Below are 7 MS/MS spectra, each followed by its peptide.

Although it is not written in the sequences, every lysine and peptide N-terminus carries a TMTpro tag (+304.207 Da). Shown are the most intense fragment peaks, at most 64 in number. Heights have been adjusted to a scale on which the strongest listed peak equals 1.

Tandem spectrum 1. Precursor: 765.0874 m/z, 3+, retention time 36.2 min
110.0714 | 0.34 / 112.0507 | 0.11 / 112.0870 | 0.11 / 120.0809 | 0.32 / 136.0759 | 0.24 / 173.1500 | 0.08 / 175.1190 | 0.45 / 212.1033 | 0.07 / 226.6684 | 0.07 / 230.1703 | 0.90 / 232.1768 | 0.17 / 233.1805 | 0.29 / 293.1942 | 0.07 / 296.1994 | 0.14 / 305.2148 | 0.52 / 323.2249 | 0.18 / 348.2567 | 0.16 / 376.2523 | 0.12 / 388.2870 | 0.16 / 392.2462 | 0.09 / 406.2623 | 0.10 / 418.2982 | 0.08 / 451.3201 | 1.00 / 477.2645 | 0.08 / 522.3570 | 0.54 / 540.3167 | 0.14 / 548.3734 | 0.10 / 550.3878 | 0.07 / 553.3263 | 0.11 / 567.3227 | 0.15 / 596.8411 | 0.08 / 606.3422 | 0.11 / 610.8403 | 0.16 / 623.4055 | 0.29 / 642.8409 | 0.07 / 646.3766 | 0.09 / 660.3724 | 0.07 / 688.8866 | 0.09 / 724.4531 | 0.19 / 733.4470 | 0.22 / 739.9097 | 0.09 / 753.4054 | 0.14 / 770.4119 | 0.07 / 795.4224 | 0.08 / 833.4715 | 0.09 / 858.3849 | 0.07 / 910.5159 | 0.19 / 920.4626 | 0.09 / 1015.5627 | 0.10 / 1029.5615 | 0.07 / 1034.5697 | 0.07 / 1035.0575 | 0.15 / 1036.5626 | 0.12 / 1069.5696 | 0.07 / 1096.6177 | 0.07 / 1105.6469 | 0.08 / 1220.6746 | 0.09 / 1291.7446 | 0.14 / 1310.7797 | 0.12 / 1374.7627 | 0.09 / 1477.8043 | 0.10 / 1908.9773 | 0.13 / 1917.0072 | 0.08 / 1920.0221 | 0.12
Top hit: TGRGM[+15.9949]GGLFSVGETTAK
Chance of being right: 0.99
Error: +0.5 ppm
Bonds covered: 8 of 16
Residues whose order the peaks leave open: G2-F9, G12-E13
What each peak is:
110.0714 | 0.34 <none> / 112.0507 | 0.11 <none> / 112.0870 | 0.11 <imm R-NH3> / 120.0809 | 0.32 <imm F> / 136.0759 | 0.24 <none> / 173.1500 | 0.08 <none> / 175.1190 | 0.45 <none> / 212.1033 | 0.07 <none> / 226.6684 | 0.07 <none> / 230.1703 | 0.90 <none> / 232.1768 | 0.17 <none> / 233.1805 | 0.29 <none> / 293.1942 | 0.07 <none> / 296.1994 | 0.14 <none> / 305.2148 | 0.52 <intact tag> / 323.2249 | 0.18 <none> / 348.2567 | 0.16 <none> / 376.2523 | 0.12 <none> / 388.2870 | 0.16 <none> / 392.2462 | 0.09 <none> / 406.2623 | 0.10 <b(1)> / 418.2982 | 0.08 <none> / 451.3201 | 1.00 <y(1)> / 477.2645 | 0.08 <none> / 522.3570 | 0.54 <y(2)> / 540.3167 | 0.14 <none> / 548.3734 | 0.10 <none> / 550.3878 | 0.07 <none> / 553.3263 | 0.11 <none> / 567.3227 | 0.15 <none> / 596.8411 | 0.08 <none> / 606.3422 | 0.11 <none> / 610.8403 | 0.16 <none> / 623.4055 | 0.29 <y(3)> / 642.8409 | 0.07 <b(10) 2+> / 646.3766 | 0.09 <none> / 660.3724 | 0.07 <none> / 688.8866 | 0.09 <none> / 724.4531 | 0.19 <y(4)> / 733.4470 | 0.22 <none> / 739.9097 | 0.09 <none> / 753.4054 | 0.14 <none> / 770.4119 | 0.07 <none> / 795.4224 | 0.08 <none> / 833.4715 | 0.09 <none> / 858.3849 | 0.07 <none> / 910.5159 | 0.19 <y(6)> / 920.4626 | 0.09 <b(7)-NH3> / 1015.5627 | 0.10 <none> / 1029.5615 | 0.07 <none> / 1034.5697 | 0.07 <none> / 1035.0575 | 0.15 <none> / 1036.5626 | 0.12 <none> / 1069.5696 | 0.07 <none> / 1096.6177 | 0.07 <y(8)> / 1105.6469 | 0.08 <none> / 1220.6746 | 0.09 <b(10)-CH4SO> / 1291.7446 | 0.14 <none> / 1310.7797 | 0.12 <none> / 1374.7627 | 0.09 <none> / 1477.8043 | 0.10 <none> / 1908.9773 | 0.13 <none> / 1917.0072 | 0.08 <none> / 1920.0221 | 0.12 <none>

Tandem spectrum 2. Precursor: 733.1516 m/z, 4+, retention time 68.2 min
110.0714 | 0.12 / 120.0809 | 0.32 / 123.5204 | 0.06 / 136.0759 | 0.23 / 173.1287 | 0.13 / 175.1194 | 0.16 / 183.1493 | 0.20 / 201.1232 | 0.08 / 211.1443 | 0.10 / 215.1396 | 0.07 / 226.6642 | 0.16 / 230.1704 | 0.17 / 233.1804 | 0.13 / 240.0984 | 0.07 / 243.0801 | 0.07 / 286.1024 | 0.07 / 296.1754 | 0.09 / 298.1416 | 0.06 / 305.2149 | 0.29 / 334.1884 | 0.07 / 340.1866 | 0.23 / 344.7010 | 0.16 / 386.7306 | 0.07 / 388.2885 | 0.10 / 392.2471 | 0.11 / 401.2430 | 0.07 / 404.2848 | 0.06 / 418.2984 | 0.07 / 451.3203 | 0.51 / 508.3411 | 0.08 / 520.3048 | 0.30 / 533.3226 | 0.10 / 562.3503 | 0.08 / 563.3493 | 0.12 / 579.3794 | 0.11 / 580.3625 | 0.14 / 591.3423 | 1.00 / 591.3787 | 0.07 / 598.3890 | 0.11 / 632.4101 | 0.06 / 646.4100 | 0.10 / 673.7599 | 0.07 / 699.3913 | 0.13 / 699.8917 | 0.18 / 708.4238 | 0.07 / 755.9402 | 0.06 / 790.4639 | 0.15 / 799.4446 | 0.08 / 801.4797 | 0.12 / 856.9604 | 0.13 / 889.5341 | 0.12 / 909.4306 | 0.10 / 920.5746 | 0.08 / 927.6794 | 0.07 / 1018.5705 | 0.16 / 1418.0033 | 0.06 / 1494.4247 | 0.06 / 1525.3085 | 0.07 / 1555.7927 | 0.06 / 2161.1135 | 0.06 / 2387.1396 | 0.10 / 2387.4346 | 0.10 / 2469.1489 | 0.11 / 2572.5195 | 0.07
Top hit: SQAPLESSLDSLGDVFLDSGRK
Chance of being right: 0.90
Error: +2.8 ppm
Bonds covered: 8 of 21
Residues whose order the peaks leave open: P4-L5, E6-L9, S11-L12, G13-R21
What each peak is:
110.0714 | 0.12 <none> / 120.0809 | 0.32 <imm F> / 123.5204 | 0.06 <none> / 136.0759 | 0.23 <none> / 173.1287 | 0.13 <none> / 175.1194 | 0.16 <none> / 183.1493 | 0.20 <none> / 201.1232 | 0.08 <none> / 211.1443 | 0.10 <none> / 215.1396 | 0.07 <none> / 226.6642 | 0.16 <none> / 230.1704 | 0.17 <none> / 233.1804 | 0.13 <none> / 240.0984 | 0.07 <none> / 243.0801 | 0.07 <none> / 286.1024 | 0.07 <none> / 296.1754 | 0.09 <none> / 298.1416 | 0.06 <none> / 305.2149 | 0.29 <intact tag> / 334.1884 | 0.07 <none> / 340.1866 | 0.23 <PLE internal> / 344.7010 | 0.16 <none> / 386.7306 | 0.07 <none> / 388.2885 | 0.10 <none> / 392.2471 | 0.11 <b(1)> / 401.2430 | 0.07 <none> / 404.2848 | 0.06 <none> / 418.2984 | 0.07 <none> / 451.3203 | 0.51 <y(1)> / 508.3411 | 0.08 <none> / 520.3048 | 0.30 <b(2)> / 533.3226 | 0.10 <none> / 562.3503 | 0.08 <none> / 563.3493 | 0.12 <a(3)> / 579.3794 | 0.11 <none> / 580.3625 | 0.14 <none> / 591.3423 | 1.00 <b(3)> / 591.3787 | 0.07 <none> / 598.3890 | 0.11 <none> / 632.4101 | 0.06 <none> / 646.4100 | 0.10 <none> / 673.7599 | 0.07 <none> / 699.3913 | 0.13 <y(10) 2+> / 699.8917 | 0.18 <y(10) 2+ isotope> / 708.4238 | 0.07 <none> / 755.9402 | 0.06 <none> / 790.4639 | 0.15 <none> / 799.4446 | 0.08 <y(12) 2+> / 801.4797 | 0.12 <b(5)> / 856.9604 | 0.13 <y(13) 2+> / 889.5341 | 0.12 <none> / 909.4306 | 0.10 <none> / 920.5746 | 0.08 <none> / 927.6794 | 0.07 <none> / 1018.5705 | 0.16 <none> / 1418.0033 | 0.06 <none> / 1494.4247 | 0.06 <none> / 1525.3085 | 0.07 <none> / 1555.7927 | 0.06 <none> / 2161.1135 | 0.06 <b(18)-H2O> / 2387.1396 | 0.10 <none> / 2387.4346 | 0.10 <none> / 2469.1489 | 0.11 <none> / 2572.5195 | 0.07 <none>

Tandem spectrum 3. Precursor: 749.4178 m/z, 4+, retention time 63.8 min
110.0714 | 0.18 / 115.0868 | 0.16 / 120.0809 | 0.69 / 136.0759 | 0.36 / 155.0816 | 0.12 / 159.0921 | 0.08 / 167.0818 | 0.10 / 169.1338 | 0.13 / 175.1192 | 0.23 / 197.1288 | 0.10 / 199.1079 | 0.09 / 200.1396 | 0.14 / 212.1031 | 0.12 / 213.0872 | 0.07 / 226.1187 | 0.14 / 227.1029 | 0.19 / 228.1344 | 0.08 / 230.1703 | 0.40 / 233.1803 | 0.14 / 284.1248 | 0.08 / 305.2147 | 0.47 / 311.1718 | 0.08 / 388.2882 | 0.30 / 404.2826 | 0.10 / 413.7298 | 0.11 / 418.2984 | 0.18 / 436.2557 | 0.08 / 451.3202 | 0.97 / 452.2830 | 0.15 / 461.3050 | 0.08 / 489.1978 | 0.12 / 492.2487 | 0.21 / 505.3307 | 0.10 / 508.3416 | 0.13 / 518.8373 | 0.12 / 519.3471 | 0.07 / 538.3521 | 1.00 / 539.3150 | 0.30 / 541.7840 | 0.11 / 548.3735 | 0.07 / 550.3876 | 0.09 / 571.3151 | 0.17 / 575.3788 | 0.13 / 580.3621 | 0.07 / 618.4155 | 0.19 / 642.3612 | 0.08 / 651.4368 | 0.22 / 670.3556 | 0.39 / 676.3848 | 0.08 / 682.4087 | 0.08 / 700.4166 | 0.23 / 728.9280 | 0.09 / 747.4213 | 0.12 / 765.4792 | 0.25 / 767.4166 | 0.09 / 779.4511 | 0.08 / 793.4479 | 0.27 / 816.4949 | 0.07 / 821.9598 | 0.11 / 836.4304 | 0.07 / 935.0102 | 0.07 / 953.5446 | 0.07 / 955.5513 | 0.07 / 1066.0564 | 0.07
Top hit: FSMPSLKGEGPEFDVNLSK
Chance of being right: 0.99
Error: +2.2 ppm
Bonds covered: 13 of 18
Residues whose order the peaks leave open: P4-K7, P11-E12, F13-D14
What each peak is:
110.0714 | 0.18 <none> / 115.0868 | 0.16 <none> / 120.0809 | 0.69 <imm F> / 136.0759 | 0.36 <none> / 155.0816 | 0.12 <GP internal> / 159.0921 | 0.08 <none> / 167.0818 | 0.10 <none> / 169.1338 | 0.13 <none> / 175.1192 | 0.23 <none> / 197.1288 | 0.10 <none> / 199.1079 | 0.09 <PE-CO internal> / 200.1396 | 0.14 <NL-CO internal> / 212.1031 | 0.12 <none> / 213.0872 | 0.07 <none> / 226.1187 | 0.14 <none> / 227.1029 | 0.19 <PE internal> / 228.1344 | 0.08 <NL internal> / 230.1703 | 0.40 <none> / 233.1803 | 0.14 <none> / 284.1248 | 0.08 <EGP internal> / 305.2147 | 0.47 <intact tag> / 311.1718 | 0.08 <none> / 388.2882 | 0.30 <none> / 404.2826 | 0.10 <none> / 413.7298 | 0.11 <none> / 418.2984 | 0.18 <none> / 436.2557 | 0.08 <none> / 451.3202 | 0.97 <y(1)> / 452.2830 | 0.15 <b(1)> / 461.3050 | 0.08 <none> / 489.1978 | 0.12 <PEFD internal> / 492.2487 | 0.21 <none> / 505.3307 | 0.10 <none> / 508.3416 | 0.13 <none> / 518.8373 | 0.12 <none> / 519.3471 | 0.07 <none> / 538.3521 | 1.00 <y(2)> / 539.3150 | 0.30 <b(2)> / 541.7840 | 0.11 <none> / 548.3735 | 0.07 <none> / 550.3876 | 0.09 <none> / 571.3151 | 0.17 <none> / 575.3788 | 0.13 <none> / 580.3621 | 0.07 <none> / 618.4155 | 0.19 <none> / 642.3612 | 0.08 <a(3)> / 651.4368 | 0.22 <y(3)> / 670.3556 | 0.39 <b(3)> / 676.3848 | 0.08 <none> / 682.4087 | 0.08 <none> / 700.4166 | 0.23 <b(7) 2+> / 728.9280 | 0.09 <b(8) 2+> / 747.4213 | 0.12 <none> / 765.4792 | 0.25 <y(4)> / 767.4166 | 0.09 <none> / 779.4511 | 0.08 <none> / 793.4479 | 0.27 <b(9) 2+> / 816.4949 | 0.07 <none> / 821.9598 | 0.11 <b(10) 2+> / 836.4304 | 0.07 <b(5)-H2O> / 935.0102 | 0.07 <b(12) 2+> / 953.5446 | 0.07 <none> / 955.5513 | 0.07 <none> / 1066.0564 | 0.07 <b(14) 2+>

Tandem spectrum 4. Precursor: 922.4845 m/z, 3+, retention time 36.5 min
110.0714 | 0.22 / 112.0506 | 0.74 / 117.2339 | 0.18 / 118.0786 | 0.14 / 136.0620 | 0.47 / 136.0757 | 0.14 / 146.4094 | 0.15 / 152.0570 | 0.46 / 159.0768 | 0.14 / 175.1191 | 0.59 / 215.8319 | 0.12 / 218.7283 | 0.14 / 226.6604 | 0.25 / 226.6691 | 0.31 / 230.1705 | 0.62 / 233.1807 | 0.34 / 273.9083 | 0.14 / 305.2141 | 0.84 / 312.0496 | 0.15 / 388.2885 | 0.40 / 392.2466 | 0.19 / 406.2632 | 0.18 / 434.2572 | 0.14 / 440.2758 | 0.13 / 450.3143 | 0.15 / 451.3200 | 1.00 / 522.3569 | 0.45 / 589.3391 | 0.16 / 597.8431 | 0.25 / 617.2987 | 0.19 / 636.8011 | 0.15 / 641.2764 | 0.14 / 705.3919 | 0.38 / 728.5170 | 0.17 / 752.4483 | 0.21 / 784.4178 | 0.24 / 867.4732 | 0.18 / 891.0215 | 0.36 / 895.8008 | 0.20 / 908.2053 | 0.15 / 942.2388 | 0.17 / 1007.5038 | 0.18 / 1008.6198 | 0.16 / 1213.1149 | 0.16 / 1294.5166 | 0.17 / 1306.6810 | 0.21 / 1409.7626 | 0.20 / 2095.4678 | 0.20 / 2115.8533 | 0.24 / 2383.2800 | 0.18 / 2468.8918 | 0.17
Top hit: ERFGIVTSSAGTGTTEDTEAK
Chance of being right: 0.90
Error: -2.1 ppm
Bonds covered: 8 of 20
Residues whose order the peaks leave open: R2-S8, S9-G11, T12-G13, T14-E16, T18-E19
What each peak is:
110.0714 | 0.22 <none> / 112.0506 | 0.74 <none> / 117.2339 | 0.18 <none> / 118.0786 | 0.14 <none> / 136.0620 | 0.47 <none> / 136.0757 | 0.14 <none> / 146.4094 | 0.15 <none> / 152.0570 | 0.46 <none> / 159.0768 | 0.14 <none> / 175.1191 | 0.59 <none> / 215.8319 | 0.12 <none> / 218.7283 | 0.14 <none> / 226.6604 | 0.25 <none> / 226.6691 | 0.31 <none> / 230.1705 | 0.62 <none> / 233.1807 | 0.34 <none> / 273.9083 | 0.14 <none> / 305.2141 | 0.84 <intact tag> / 312.0496 | 0.15 <none> / 388.2885 | 0.40 <none> / 392.2466 | 0.19 <none> / 406.2632 | 0.18 <a(1)> / 434.2572 | 0.14 <b(1)> / 440.2758 | 0.13 <none> / 450.3143 | 0.15 <none> / 451.3200 | 1.00 <y(1)> / 522.3569 | 0.45 <y(2)> / 589.3391 | 0.16 <none> / 597.8431 | 0.25 <b(8) 2+> / 617.2987 | 0.19 <none> / 636.8011 | 0.15 <none> / 641.2764 | 0.14 <none> / 705.3919 | 0.38 <b(11) 2+> / 728.5170 | 0.17 <none> / 752.4483 | 0.21 <y(4)> / 784.4178 | 0.24 <b(13) 2+> / 867.4732 | 0.18 <y(5)> / 891.0215 | 0.36 <none> / 895.8008 | 0.20 <none> / 908.2053 | 0.15 <none> / 942.2388 | 0.17 <none> / 1007.5038 | 0.18 <b(17) 2+> / 1008.6198 | 0.16 <none> / 1213.1149 | 0.16 <none> / 1294.5166 | 0.17 <none> / 1306.6810 | 0.21 <none> / 1409.7626 | 0.20 <b(11)> / 2095.4678 | 0.20 <none> / 2115.8533 | 0.24 <none> / 2383.2800 | 0.18 <none> / 2468.8918 | 0.17 <none>

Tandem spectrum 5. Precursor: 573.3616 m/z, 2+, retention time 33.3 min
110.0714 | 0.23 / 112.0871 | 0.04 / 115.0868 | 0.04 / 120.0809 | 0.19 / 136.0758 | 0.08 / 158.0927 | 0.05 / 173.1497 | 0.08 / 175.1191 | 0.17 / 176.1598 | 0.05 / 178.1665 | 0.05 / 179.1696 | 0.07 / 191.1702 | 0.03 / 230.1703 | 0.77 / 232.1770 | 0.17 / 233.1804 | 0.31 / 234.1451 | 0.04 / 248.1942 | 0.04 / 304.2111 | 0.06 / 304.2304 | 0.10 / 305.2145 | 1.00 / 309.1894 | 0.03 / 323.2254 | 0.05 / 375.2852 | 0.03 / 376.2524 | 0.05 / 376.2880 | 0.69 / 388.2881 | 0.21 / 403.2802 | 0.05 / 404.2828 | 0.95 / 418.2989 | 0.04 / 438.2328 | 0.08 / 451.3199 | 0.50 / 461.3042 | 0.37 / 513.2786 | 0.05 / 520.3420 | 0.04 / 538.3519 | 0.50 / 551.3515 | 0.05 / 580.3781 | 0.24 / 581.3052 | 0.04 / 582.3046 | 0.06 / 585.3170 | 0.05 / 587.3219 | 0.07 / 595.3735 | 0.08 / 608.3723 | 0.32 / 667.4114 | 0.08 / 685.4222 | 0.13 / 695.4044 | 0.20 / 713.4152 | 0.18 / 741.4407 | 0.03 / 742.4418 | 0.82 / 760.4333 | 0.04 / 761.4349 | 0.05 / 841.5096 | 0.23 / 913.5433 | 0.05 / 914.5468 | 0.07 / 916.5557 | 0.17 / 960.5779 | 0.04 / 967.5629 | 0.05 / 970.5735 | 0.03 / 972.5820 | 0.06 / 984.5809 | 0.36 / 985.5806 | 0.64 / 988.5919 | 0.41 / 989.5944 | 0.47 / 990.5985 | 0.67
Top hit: VFGLHLR
Chance of being right: 0.85
Alternative assignments: another sequence or form, 0.15
Error: +3.9 ppm
Bonds covered: 4 of 6
Residues whose order the peaks leave open: L4-L6
What each peak is:
110.0714 | 0.23 <imm H> / 112.0871 | 0.04 <imm R-NH3> / 115.0868 | 0.04 <none> / 120.0809 | 0.19 <imm F> / 136.0758 | 0.08 <none> / 158.0927 | 0.05 <y(1)-NH3> / 173.1497 | 0.08 <none> / 175.1191 | 0.17 <y(1)> / 176.1598 | 0.05 <none> / 178.1665 | 0.05 <none> / 179.1696 | 0.07 <none> / 191.1702 | 0.03 <none> / 230.1703 | 0.77 <none> / 232.1770 | 0.17 <none> / 233.1804 | 0.31 <none> / 234.1451 | 0.04 <none> / 248.1942 | 0.04 <none> / 304.2111 | 0.06 <none> / 304.2304 | 0.10 <none> / 305.2145 | 1.00 <intact tag> / 309.1894 | 0.03 <none> / 323.2254 | 0.05 <none> / 375.2852 | 0.03 <none> / 376.2524 | 0.05 <none> / 376.2880 | 0.69 <a(1)> / 388.2881 | 0.21 <none> / 403.2802 | 0.05 <none> / 404.2828 | 0.95 <b(1)> / 418.2989 | 0.04 <none> / 438.2328 | 0.08 <none> / 451.3199 | 0.50 <none> / 461.3042 | 0.37 <none> / 513.2786 | 0.05 <none> / 520.3420 | 0.04 <none> / 538.3519 | 0.50 <y(4)> / 551.3515 | 0.05 <b(2)> / 580.3781 | 0.24 <a(3)> / 581.3052 | 0.04 <none> / 582.3046 | 0.06 <none> / 585.3170 | 0.05 <none> / 587.3219 | 0.07 <none> / 595.3735 | 0.08 <y(5)> / 608.3723 | 0.32 <b(3)> / 667.4114 | 0.08 <none> / 685.4222 | 0.13 <none> / 695.4044 | 0.20 <none> / 713.4152 | 0.18 <none> / 741.4407 | 0.03 <none> / 742.4418 | 0.82 <y(6)> / 760.4333 | 0.04 <none> / 761.4349 | 0.05 <none> / 841.5096 | 0.23 <none> / 913.5433 | 0.05 <none> / 914.5468 | 0.07 <none> / 916.5557 | 0.17 <none> / 960.5779 | 0.04 <none> / 967.5629 | 0.05 <none> / 970.5735 | 0.03 <none> / 972.5820 | 0.06 <none> / 984.5809 | 0.36 <none> / 985.5806 | 0.64 <none> / 988.5919 | 0.41 <none> / 989.5944 | 0.47 <none> / 990.5985 | 0.67 <none>

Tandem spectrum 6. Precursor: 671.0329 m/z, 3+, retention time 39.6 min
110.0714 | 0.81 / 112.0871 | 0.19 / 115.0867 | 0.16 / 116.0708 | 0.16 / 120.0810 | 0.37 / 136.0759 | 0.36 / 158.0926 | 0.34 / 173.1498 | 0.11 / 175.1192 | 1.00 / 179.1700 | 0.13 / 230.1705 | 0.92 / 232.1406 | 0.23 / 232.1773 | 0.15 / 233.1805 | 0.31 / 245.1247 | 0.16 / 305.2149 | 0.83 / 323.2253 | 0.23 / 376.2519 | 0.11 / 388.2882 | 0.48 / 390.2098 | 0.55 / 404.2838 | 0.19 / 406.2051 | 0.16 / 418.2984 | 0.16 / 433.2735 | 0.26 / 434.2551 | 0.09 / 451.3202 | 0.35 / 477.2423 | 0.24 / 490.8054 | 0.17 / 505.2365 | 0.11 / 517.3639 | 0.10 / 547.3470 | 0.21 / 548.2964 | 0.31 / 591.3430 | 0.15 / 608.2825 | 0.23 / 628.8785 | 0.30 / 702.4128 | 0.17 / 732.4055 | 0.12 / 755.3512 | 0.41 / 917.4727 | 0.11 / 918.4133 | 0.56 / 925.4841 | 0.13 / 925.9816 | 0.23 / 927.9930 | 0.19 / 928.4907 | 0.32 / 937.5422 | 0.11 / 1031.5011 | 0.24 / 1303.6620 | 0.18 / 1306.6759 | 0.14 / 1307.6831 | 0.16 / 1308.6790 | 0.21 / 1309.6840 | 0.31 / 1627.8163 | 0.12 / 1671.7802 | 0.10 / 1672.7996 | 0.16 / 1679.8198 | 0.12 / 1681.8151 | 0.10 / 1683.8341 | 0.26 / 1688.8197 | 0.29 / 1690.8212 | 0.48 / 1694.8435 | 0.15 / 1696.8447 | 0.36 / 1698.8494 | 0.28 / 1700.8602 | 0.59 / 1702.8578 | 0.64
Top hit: QDKIYFMAGSSR
Chance of being right: 0.99
Error: -4.2 ppm
Bonds covered: 9 of 11
Residues whose order the peaks leave open: G9-S11
What each peak is:
110.0714 | 0.81 <none> / 112.0871 | 0.19 <imm R-NH3> / 115.0867 | 0.16 <none> / 116.0708 | 0.16 <none> / 120.0810 | 0.37 <imm F> / 136.0759 | 0.36 <imm Y> / 158.0926 | 0.34 <y(1)-NH3> / 173.1498 | 0.11 <none> / 175.1192 | 1.00 <y(1)> / 179.1700 | 0.13 <none> / 230.1705 | 0.92 <none> / 232.1406 | 0.23 <none> / 232.1773 | 0.15 <none> / 233.1805 | 0.31 <none> / 245.1247 | 0.16 <y(2)-NH3> / 305.2149 | 0.83 <intact tag> / 323.2253 | 0.23 <none> / 376.2519 | 0.11 <none> / 388.2882 | 0.48 <none> / 390.2098 | 0.55 <none> / 404.2838 | 0.19 <none> / 406.2051 | 0.16 <y(4)> / 418.2984 | 0.16 <none> / 433.2735 | 0.26 <b(1)> / 434.2551 | 0.09 <none> / 451.3202 | 0.35 <none> / 477.2423 | 0.24 <y(5)> / 490.8054 | 0.17 <b(3) 2+> / 505.2365 | 0.11 <none> / 517.3639 | 0.10 <none> / 547.3470 | 0.21 <b(4) 2+> / 548.2964 | 0.31 <b(2)> / 591.3430 | 0.15 <none> / 608.2825 | 0.23 <y(6)> / 628.8785 | 0.30 <b(5) 2+> / 702.4128 | 0.17 <b(6) 2+> / 732.4055 | 0.12 <y(10) 2+> / 755.3512 | 0.41 <y(7)> / 917.4727 | 0.11 <none> / 918.4133 | 0.56 <y(8)> / 925.4841 | 0.13 <none> / 925.9816 | 0.23 <none> / 927.9930 | 0.19 <none> / 928.4907 | 0.32 <none> / 937.5422 | 0.11 <none> / 1031.5011 | 0.24 <y(9)> / 1303.6620 | 0.18 <none> / 1306.6759 | 0.14 <none> / 1307.6831 | 0.16 <none> / 1308.6790 | 0.21 <none> / 1309.6840 | 0.31 <none> / 1627.8163 | 0.12 <none> / 1671.7802 | 0.10 <none> / 1672.7996 | 0.16 <none> / 1679.8198 | 0.12 <none> / 1681.8151 | 0.10 <none> / 1683.8341 | 0.26 <none> / 1688.8197 | 0.29 <none> / 1690.8212 | 0.48 <none> / 1694.8435 | 0.15 <none> / 1696.8447 | 0.36 <none> / 1698.8494 | 0.28 <none> / 1700.8602 | 0.59 <none> / 1702.8578 | 0.64 <none>

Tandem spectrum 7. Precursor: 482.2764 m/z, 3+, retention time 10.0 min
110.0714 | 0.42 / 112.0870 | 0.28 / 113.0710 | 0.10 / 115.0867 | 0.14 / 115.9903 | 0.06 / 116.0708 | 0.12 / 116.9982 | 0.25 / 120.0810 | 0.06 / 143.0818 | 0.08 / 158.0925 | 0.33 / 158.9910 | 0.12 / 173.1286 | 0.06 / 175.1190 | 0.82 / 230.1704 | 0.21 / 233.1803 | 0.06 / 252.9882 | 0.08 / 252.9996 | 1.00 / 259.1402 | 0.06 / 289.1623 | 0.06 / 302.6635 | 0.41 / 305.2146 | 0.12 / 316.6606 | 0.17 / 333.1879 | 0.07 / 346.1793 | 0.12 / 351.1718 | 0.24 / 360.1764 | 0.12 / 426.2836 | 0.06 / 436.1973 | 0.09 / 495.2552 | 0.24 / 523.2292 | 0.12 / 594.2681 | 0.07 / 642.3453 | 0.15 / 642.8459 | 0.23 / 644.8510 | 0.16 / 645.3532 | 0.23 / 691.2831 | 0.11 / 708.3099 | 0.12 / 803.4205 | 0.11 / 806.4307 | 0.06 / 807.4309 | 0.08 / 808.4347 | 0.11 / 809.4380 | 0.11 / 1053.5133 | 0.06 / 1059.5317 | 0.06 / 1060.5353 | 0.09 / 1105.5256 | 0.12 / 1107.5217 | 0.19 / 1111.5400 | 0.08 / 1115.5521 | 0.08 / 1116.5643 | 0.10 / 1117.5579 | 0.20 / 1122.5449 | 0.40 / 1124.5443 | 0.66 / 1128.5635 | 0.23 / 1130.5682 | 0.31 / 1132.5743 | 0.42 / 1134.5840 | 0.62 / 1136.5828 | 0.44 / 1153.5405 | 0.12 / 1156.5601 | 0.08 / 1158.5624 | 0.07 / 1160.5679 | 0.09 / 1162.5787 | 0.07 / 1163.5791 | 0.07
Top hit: KNASCGTR
Chance of being right: 0.99
Error: -2.7 ppm
Bonds covered: 6 of 7
Residues whose order the peaks leave open: G6-T7
What each peak is:
110.0714 | 0.42 <none> / 112.0870 | 0.28 <imm R-NH3> / 113.0710 | 0.10 <none> / 115.0867 | 0.14 <none> / 115.9903 | 0.06 <none> / 116.0708 | 0.12 <none> / 116.9982 | 0.25 <none> / 120.0810 | 0.06 <none> / 143.0818 | 0.08 <none> / 158.0925 | 0.33 <y(1)-NH3> / 158.9910 | 0.12 <none> / 173.1286 | 0.06 <none> / 175.1190 | 0.82 <y(1)> / 230.1704 | 0.21 <none> / 233.1803 | 0.06 <none> / 252.9882 | 0.08 <none> / 252.9996 | 1.00 <none> / 259.1402 | 0.06 <y(2)-NH3> / 289.1623 | 0.06 <none> / 302.6635 | 0.41 <none> / 305.2146 | 0.12 <intact tag> / 316.6606 | 0.17 <none> / 333.1879 | 0.07 <y(3)> / 346.1793 | 0.12 <none> / 351.1718 | 0.24 <none> / 360.1764 | 0.12 <none> / 426.2836 | 0.06 <b(2) 2+> / 436.1973 | 0.09 <y(4)> / 495.2552 | 0.24 <none> / 523.2292 | 0.12 <y(5)> / 594.2681 | 0.07 <y(6)> / 642.3453 | 0.15 <none> / 642.8459 | 0.23 <none> / 644.8510 | 0.16 <none> / 645.3532 | 0.23 <none> / 691.2831 | 0.11 <y(7)-NH3> / 708.3099 | 0.12 <y(7)> / 803.4205 | 0.11 <none> / 806.4307 | 0.06 <none> / 807.4309 | 0.08 <none> / 808.4347 | 0.11 <none> / 809.4380 | 0.11 <none> / 1053.5133 | 0.06 <none> / 1059.5317 | 0.06 <none> / 1060.5353 | 0.09 <none> / 1105.5256 | 0.12 <none> / 1107.5217 | 0.19 <none> / 1111.5400 | 0.08 <none> / 1115.5521 | 0.08 <none> / 1116.5643 | 0.10 <none> / 1117.5579 | 0.20 <none> / 1122.5449 | 0.40 <none> / 1124.5443 | 0.66 <none> / 1128.5635 | 0.23 <none> / 1130.5682 | 0.31 <none> / 1132.5743 | 0.42 <none> / 1134.5840 | 0.62 <none> / 1136.5828 | 0.44 <none> / 1153.5405 | 0.12 <none> / 1156.5601 | 0.08 <none> / 1158.5624 | 0.07 <none> / 1160.5679 | 0.09 <none> / 1162.5787 | 0.07 <none> / 1163.5791 | 0.07 <none>

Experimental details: The sample analysed here came from Homo sapiens. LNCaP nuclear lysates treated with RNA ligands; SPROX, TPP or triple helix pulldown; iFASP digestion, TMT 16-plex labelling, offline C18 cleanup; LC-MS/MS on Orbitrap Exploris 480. Recorded for this sample: strain: LNCaP; material: nuclear lysate. Cleavage enzyme: trypsin. Instrument used: Orbitrap Exploris 480. Fragmentation used: HCD.